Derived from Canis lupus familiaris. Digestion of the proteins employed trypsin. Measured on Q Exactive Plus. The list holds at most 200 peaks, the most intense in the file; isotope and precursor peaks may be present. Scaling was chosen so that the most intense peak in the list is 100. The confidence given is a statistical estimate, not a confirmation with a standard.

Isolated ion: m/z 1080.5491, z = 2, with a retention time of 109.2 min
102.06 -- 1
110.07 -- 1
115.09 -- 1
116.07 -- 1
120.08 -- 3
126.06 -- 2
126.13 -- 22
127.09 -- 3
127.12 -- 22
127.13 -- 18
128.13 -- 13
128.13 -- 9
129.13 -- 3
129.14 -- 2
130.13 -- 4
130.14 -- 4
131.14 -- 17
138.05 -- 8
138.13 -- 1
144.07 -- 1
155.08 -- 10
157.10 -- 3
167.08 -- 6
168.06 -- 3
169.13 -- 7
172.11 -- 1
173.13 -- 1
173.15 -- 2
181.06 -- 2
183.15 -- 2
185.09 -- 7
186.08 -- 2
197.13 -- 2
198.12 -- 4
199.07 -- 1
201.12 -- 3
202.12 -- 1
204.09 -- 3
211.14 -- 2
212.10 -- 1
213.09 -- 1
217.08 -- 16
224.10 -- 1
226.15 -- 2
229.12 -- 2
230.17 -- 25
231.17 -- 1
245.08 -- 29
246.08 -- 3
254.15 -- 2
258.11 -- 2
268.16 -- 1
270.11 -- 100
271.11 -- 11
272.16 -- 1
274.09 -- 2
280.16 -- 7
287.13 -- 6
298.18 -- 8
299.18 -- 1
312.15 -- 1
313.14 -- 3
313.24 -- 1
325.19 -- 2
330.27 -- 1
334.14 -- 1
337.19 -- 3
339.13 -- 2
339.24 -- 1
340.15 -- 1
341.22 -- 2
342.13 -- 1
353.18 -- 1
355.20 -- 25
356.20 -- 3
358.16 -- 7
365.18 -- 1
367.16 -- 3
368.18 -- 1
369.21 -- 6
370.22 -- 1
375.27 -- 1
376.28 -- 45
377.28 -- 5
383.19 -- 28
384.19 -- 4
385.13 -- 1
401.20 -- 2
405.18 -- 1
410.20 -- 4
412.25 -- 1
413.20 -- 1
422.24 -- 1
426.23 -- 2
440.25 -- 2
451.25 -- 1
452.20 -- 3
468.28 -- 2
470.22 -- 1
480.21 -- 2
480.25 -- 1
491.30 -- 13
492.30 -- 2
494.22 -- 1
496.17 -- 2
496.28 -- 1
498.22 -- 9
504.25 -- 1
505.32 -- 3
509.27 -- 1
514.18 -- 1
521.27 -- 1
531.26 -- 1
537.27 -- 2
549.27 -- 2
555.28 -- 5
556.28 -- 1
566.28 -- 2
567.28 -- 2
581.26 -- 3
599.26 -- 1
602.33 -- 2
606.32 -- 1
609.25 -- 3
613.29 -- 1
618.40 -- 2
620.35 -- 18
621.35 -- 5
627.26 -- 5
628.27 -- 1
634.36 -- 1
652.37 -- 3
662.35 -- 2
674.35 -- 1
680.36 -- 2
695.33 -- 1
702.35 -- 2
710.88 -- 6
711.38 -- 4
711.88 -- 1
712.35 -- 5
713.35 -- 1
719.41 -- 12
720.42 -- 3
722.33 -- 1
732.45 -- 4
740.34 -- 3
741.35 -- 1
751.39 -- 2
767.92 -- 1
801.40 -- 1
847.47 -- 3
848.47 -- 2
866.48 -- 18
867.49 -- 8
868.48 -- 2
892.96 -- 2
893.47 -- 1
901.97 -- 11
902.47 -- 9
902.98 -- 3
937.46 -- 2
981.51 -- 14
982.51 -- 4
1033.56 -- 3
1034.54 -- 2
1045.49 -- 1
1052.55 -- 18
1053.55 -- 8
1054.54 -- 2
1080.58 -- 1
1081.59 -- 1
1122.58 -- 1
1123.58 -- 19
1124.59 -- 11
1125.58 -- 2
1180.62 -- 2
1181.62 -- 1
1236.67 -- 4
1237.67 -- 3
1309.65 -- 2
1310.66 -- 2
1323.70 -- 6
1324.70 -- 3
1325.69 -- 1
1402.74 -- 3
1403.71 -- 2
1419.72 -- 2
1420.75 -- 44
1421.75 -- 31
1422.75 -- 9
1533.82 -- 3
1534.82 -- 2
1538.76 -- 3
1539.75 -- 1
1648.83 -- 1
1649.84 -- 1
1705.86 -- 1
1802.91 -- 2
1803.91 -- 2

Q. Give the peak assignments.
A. 102.06 [E immonium], 120.08 [F immonium], 126.13 [tag reporter], 127.09 [int PG-CO], 127.12 [tag reporter], 127.13 [tag reporter], 128.13 [tag reporter], 128.13 [tag reporter], 129.13 [tag reporter], 129.14 [tag reporter], 130.13 [tag reporter], 130.14 [tag reporter], 131.14 [tag reporter], 155.08 [int PG], 157.10 [int PS-CO], 167.08 [int PS-H2O], 173.13 [int SL-CO], 183.15 [int LP-CO], 185.09 [int PS], 201.12 [int SL], 211.14 [int LP], 217.08 [a2], 229.12 [int DL], 230.17 [cleaved tag], 231.17 [cleaved tag M+1], 245.08 [b2], 246.08 [b2 M+1], 254.15 [int SLA-H2O], 258.11 [int AAD], 268.16 [int LPG], 270.11 [int PGD], 271.11 [int PGD M+1], 272.16 [int SLA], 280.16 [int LPS-H2O], 298.18 [int LPS], 299.18 [int LPS M+1], 334.14 [int ADF], 340.15 [b3-H2O], 358.16 [b3], 369.21 [int PSLA], 370.22 [int PSLA M+1], 376.28 [y1], 377.28 [y1 M+1], 383.19 [int LPGD], 384.19 [int LPGD M+1], 405.18 [int AADF], 413.20 [int DLPS], 440.25 [int PSLAA], 491.30 [y2], 492.30 [y2 M+1], 494.22 [b5-H2O], 555.28 [int PSLAAD], 556.28 [int PSLAAD M+1], 567.28 [int PGDLPS], 599.26 [a6], 602.33 [y3-H2O], 609.25 [b6-H2O], 620.35 [y3], 621.35 [y3 M+1], 627.26 [b6], 628.27 [b6 M+1], 662.35 [y10(2+)], 710.88 [y11(2+)], 711.38 [y11(2+) M+1], 711.88 [y11(2+) M+2], 712.35 [a7], 713.35 [a7 M+1], 719.41 [y4], 720.42 [y4 M+1], 722.33 [b7-H2O], 740.34 [b7], 866.48 [y5], 867.49 [y5 M+1], 868.48 [y5 M+2], 892.96 [y15-H2O(2+)], 901.97 [y15(2+)], 902.47 [y15(2+) M+1], 902.98 [y15(2+) M+2], 981.51 [y6], 982.51 [y6 M+1], 1034.54 [y7-H2O], 1052.55 [y7], 1053.55 [y7 M+1], 1054.54 [y7 M+2], 1123.58 [y8], 1124.59 [y8 M+1], 1125.58 [y8 M+2], 1236.67 [y9], 1237.67 [y9 M+1], 1323.70 [y10], 1324.70 [y10 M+1], 1402.74 [y11-H2O], 1403.71 [y11-NH3], 1420.75 [y11], 1421.75 [y11 M+1], 1422.75 [y11 M+2], 1533.82 [y12], 1534.82 [y12 M+1]

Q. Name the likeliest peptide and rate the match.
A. DELPGDLPSLAADFVEDK(+229.16)
Match confidence: very strong, 99%

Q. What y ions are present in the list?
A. y1, y2, y3, y4, y5, y6, y7, y8, y9, y10, y11, y12 and y15.

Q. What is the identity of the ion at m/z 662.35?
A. The annotation at m/z 662.35 is y10(2+), which stands for the last 10 residues (SLAADFVEDK), charge 2+.

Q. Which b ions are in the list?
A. b2, b3, b6 and b7.